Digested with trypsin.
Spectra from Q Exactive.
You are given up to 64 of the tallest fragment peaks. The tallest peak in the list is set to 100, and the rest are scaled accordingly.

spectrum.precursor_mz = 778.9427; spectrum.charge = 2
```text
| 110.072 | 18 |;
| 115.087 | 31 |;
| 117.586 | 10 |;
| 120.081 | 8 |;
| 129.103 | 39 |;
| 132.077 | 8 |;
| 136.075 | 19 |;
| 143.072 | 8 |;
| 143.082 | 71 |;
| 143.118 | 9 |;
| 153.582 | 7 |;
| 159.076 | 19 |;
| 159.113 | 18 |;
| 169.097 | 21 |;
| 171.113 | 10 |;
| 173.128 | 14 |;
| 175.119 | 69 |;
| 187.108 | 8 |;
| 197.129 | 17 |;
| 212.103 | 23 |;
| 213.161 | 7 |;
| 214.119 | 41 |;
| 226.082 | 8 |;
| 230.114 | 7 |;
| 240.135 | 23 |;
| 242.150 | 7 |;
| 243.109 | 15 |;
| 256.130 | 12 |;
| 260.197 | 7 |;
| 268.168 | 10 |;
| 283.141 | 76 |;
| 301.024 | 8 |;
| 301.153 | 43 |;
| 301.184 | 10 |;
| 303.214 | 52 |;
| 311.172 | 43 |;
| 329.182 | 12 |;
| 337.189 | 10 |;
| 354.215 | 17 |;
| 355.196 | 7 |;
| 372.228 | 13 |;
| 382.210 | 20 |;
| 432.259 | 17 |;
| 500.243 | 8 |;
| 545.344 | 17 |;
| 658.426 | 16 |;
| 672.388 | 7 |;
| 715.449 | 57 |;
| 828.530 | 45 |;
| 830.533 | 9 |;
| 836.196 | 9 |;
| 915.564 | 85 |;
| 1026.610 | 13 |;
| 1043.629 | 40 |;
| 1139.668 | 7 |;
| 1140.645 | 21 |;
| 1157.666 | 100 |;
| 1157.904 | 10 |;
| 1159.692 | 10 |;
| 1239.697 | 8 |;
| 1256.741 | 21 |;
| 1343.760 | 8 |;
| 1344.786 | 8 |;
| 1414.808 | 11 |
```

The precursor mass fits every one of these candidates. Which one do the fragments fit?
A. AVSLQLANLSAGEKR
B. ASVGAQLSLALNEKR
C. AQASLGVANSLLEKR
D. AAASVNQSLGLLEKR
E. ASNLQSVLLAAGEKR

D, sequence AAASVNQSLGLLEKR. Matched b and y fragment ions: 4 for A, 5 for B, 5 for C, 17 for D and 5 for E.

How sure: almost certain
Fragment matches:
175.119  y1 +R
303.214  y2 +K
432.259  y3 +E
545.344  y4 +L
658.426  y5 +L
715.449  y6 +G
828.530  y7 +L
915.564  y8 +S
1043.629  y9 +Q
1157.666  y10 +N
1256.741  y11 +V
1343.760  y12 +S
672.388  y12^2+
1414.808  y13 +A
143.082  b2 +AA
214.119  b3 +A
301.153  b4 +S
1140.645  y10-NH3
283.141  b4-H2O
382.210  b5-H2O
115.087  a2
143.118  internal LG-CO
159.076  internal AS
159.113  internal SV-CO
169.097  internal SV-H2O
171.113  internal LG
187.108  internal SV
212.103  internal AAS-H2O
230.114  internal AAS
243.109  internal NQ
311.172  internal QSL-H2O
329.182  internal QSL